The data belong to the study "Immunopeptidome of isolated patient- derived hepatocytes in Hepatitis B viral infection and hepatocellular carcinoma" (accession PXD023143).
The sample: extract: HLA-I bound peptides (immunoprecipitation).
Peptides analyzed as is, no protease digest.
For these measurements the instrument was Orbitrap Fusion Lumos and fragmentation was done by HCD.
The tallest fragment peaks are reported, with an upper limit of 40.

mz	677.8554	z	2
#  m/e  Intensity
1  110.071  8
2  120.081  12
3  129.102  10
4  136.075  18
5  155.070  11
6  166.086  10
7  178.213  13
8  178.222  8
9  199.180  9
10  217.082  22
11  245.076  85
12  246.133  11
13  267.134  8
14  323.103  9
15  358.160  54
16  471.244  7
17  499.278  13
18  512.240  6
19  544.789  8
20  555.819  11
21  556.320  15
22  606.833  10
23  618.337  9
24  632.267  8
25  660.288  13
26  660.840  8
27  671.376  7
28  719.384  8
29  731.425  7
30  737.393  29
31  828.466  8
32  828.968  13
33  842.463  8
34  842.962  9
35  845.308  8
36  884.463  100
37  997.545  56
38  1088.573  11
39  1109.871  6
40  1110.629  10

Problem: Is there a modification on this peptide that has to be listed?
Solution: Negative.

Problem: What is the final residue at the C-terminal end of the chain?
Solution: F, phenylalanine.

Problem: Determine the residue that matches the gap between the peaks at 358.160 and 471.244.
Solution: That is a gap of 113.084, so it matches leucine or isoleucine (L/I) (residue mass 113.084).

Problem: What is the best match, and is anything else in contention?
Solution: DELIFARKDTF
Confidence: almost certain, 99%

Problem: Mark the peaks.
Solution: 120.081 Imm-F, 166.086 y1, 217.082 a2, 245.076 b2, 267.134 y2, 358.160 b3, 471.244 b4, 499.278 y8(2+), 544.789 b9(2+), 555.819 y9(2+), 556.320 y9(2+)+i, 719.384 y6-H2O, 737.393 y6, 884.463 y7, 997.545 y8, 1088.573 b9, 1110.629 y9

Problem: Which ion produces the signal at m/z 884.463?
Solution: Assignment for m/z 884.463: y7, i.e. the last 7 residues (FARKDTF), charge 1+.

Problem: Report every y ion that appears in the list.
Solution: y1, y2, y6, y7, y8 and y9.